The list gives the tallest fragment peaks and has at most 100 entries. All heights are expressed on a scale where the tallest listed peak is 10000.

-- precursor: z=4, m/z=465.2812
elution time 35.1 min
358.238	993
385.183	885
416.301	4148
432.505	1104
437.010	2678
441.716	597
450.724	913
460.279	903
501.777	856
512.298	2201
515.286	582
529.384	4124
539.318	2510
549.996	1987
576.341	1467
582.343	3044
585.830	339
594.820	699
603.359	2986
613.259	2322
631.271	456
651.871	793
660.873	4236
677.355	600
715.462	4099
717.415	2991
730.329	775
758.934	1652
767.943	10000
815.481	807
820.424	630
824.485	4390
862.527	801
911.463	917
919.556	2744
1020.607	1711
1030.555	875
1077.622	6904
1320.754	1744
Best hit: IPLTLDKGTGFWILKR
Confidence: 0.99
Could also be: n/a
PTMs: none; Formula: C89H144N22O21; Monoisotopic mass: 1857.0876 Da; Error: +4.3 ppm; Explained intensity: 83%; Bonds covered: 13 of 15; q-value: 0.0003; Measured neutral mass: 1857.096 Da
Interpreted peaks:
358.238,y5++
416.301,y3
437.010,y15++++
460.279,y7++
512.298,y13+++
529.384,y4
539.318,y9++
549.996,y14+++
582.343,y15+++
603.359,y10++
651.871,y11-H2O++
660.873,y11++
715.462,y5
717.415,y12++
758.934,y13-H2O++
767.943,y13++
815.481,y14-H2O++
824.485,y14++
862.527,y6
919.556,y7
1020.607,y8
1077.622,y9
1320.754,y11

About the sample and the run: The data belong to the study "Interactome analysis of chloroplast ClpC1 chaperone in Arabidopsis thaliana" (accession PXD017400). The origin of the sample is Arabidopsis thaliana. Proteolysis: trypsin. For these measurements the instrument was Q Exactive.